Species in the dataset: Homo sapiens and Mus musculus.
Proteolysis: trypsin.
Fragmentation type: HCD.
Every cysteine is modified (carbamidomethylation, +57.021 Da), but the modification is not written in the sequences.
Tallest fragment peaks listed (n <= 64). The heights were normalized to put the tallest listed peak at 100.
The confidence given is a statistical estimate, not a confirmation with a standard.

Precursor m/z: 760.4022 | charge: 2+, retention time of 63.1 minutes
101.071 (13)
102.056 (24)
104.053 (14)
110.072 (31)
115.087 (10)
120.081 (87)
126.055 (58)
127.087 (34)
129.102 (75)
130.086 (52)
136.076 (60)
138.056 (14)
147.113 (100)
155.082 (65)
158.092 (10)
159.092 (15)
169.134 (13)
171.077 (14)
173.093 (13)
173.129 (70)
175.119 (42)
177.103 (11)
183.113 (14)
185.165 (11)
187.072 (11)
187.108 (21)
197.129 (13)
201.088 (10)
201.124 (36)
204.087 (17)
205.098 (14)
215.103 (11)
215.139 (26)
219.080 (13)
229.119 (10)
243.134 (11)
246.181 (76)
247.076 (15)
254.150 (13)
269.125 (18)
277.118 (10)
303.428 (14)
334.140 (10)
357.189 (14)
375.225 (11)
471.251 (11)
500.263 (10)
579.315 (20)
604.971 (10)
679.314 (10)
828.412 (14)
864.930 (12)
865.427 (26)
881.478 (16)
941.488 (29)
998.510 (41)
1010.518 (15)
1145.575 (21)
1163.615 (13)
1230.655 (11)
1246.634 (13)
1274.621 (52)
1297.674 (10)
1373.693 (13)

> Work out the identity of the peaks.
147.113 [y1 +K], 246.181 [y2 +V], 375.225 [y3 +E], 579.315 [y5 +GF], 1163.615 [y10], 201.088 [b2 +AE], 357.189 [b3 +R], 828.412 [b7], 941.488 [b8 +L], 471.251 [b8²⁺], 998.510 [b9 +G], 1145.575 [b10 +F], 1274.621 [b11 +E], 1373.693 [b12 +V], 129.102 [y1-H2O], 130.086 [y1-NH3], 173.093 [a2], 1246.634 [a11], 334.140 [internal GFE], 102.056 [immonium E], 120.081 [immonium F]

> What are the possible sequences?
AERPTCLLGFEVK - almost certain

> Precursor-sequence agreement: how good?
The calculated value is m/z 760.4005, and the resulting error is +2.2 ppm.